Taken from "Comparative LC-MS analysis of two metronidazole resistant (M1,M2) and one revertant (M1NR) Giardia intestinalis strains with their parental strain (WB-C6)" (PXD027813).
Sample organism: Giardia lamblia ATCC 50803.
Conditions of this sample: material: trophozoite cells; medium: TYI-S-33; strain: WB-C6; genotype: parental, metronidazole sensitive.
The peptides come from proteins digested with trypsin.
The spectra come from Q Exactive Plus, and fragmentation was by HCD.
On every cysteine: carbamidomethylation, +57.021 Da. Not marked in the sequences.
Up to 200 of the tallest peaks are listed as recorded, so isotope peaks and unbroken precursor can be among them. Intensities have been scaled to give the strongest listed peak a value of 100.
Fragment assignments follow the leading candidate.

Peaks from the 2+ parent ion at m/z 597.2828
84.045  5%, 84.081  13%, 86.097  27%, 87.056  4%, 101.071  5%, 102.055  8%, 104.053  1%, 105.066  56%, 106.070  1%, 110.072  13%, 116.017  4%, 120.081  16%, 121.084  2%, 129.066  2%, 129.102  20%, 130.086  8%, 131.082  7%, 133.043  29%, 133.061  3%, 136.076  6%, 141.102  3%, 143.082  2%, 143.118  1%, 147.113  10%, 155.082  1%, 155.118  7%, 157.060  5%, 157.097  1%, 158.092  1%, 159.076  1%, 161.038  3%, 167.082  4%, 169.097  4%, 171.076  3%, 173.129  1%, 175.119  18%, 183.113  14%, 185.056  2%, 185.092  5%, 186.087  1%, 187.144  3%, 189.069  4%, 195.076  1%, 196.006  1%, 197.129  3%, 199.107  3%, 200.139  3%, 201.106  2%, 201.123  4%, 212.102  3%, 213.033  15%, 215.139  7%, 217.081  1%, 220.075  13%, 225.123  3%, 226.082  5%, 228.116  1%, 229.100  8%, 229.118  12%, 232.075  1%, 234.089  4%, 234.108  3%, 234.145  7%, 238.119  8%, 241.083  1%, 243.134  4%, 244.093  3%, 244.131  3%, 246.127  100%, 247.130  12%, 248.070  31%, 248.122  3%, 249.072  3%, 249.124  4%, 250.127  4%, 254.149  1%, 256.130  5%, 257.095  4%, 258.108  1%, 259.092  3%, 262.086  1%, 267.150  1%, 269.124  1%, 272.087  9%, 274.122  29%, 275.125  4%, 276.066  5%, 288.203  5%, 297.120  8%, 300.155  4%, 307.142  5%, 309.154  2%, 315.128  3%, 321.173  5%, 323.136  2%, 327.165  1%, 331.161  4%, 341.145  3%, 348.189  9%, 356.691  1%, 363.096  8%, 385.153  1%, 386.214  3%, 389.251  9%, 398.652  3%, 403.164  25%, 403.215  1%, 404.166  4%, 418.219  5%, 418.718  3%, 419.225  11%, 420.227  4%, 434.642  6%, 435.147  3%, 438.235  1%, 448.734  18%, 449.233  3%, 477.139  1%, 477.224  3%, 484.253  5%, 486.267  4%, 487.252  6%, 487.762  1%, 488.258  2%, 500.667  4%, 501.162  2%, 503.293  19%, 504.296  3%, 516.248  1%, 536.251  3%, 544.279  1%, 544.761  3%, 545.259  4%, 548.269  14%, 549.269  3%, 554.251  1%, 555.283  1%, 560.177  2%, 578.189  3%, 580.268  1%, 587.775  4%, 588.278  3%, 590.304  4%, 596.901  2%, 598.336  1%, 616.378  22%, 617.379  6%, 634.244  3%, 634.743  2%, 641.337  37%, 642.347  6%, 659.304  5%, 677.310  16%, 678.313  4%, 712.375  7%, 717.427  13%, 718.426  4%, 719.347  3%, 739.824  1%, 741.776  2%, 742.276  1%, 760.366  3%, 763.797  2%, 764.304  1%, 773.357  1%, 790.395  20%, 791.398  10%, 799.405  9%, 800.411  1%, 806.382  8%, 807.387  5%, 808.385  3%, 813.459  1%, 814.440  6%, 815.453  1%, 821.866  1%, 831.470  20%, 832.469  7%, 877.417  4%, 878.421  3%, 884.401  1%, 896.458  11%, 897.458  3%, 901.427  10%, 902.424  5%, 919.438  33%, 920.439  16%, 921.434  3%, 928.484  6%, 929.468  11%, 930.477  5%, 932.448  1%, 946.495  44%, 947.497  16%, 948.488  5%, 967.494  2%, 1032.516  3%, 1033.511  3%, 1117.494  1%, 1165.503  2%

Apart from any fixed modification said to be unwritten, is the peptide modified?
No, nothing to report.

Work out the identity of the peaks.
175.119,y1
288.203,y2
389.251,y3
503.293,y4
616.378,y5
717.427,y6
831.470,y7
946.495,y8
248.070,b2
363.096,b3
477.139,b4
578.189,b5
158.092,y1-NH3
486.267,y4-NH3
813.459,y7-H2O
814.440,y7-NH3
928.484,y8-H2O
929.468,y8-NH3
544.761,y9-H2O^2
560.177,b5-H2O
220.075,a2
86.097,Imm-L/I
87.056,Imm-N
133.043,Imm-C(cam)
249.072,b2 13C
504.296,y4 13C
617.379,y5 13C
718.426,y6 13C
832.469,y7 13C
930.477,y8-NH3 13C
947.497,y8 13C

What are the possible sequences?
SCDNTLNTLR - almost certain

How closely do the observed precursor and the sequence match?
The calculated m/z comes out at 597.2826, for an error of +0.3 ppm.